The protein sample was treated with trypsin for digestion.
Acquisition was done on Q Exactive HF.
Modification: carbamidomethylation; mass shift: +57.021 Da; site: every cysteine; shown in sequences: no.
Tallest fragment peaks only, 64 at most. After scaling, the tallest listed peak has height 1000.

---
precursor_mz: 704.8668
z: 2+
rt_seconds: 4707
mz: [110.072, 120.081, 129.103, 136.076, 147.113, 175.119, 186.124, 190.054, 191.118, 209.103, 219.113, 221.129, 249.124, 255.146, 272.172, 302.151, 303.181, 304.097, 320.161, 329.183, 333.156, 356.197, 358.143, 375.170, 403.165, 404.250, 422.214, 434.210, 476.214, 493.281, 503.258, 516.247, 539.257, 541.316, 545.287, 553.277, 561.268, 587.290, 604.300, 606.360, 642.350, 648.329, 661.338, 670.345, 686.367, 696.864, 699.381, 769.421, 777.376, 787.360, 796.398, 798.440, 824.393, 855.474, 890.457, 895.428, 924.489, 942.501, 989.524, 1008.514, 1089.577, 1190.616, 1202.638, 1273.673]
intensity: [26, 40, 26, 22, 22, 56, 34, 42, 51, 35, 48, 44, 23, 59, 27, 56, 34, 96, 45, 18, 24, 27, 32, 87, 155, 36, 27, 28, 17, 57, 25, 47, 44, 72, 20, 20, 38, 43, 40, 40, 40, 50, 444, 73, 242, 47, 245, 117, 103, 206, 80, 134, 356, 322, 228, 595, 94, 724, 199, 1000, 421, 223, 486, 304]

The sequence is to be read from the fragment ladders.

Precursor m/z = 704.8668, charge = 2+, neutral mass = 1407.719 Da.

The y series is read from the C-terminus and starts from water plus a proton (19.018):
y1 147.113: +128.095 = K
y 404.250: +257.137 = perhaps E + K, or R + T (order unknown)
y 541.316: +137.066 = H
y 642.350: +101.034 = T
y 699.381: +57.031 = G
y 798.440: +99.059 = V
y 855.474: +57.034 = G
y 942.501: +87.027 = S
y 1089.577: +147.076 = F
y 1190.616: +101.039 = T
Taking the last y ion from MH+ leaves 218.11 = perhaps A + F (order unknown)

b series read N-terminus first; origin at a proton (1.007):
b2 219.113: +218.106 = perhaps A + F (order unknown)
b3 320.161: +101.048 = T

Reading, N- to C-terminus: [gap 218.106]TFSGVGTH[gap 257.137]K (unresolved stretches are given as masses).

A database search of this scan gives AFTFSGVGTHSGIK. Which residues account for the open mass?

218.106 Da is AF, whose residues add up to 218.106.
257.137 Da is SGI, whose residues add up to 257.138.
Whole peptide: calculated 1407.715 Da, measured 1407.719.

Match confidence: 99%
Fragment matches: 147.113 is y1 +K | 404.250 is y4 +SGI | 541.316 is y5 +H | 642.350 is y6 +T | 699.381 is y7 +G | 798.440 is y8 +V | 855.474 is y9 +G | 942.501 is y10 +S | 1089.577 is y11 +F | 545.287 is y11^2 | 1190.616 is y12 +T | 219.113 is b2 +AF | 320.161 is b3 +T | 129.103 is y1-18 | 924.489 is y10-18 | 587.290 is y12-17^2 | 302.151 is b3-18 | 191.118 is a2 | 110.072 is imm. H | 120.081 is imm. F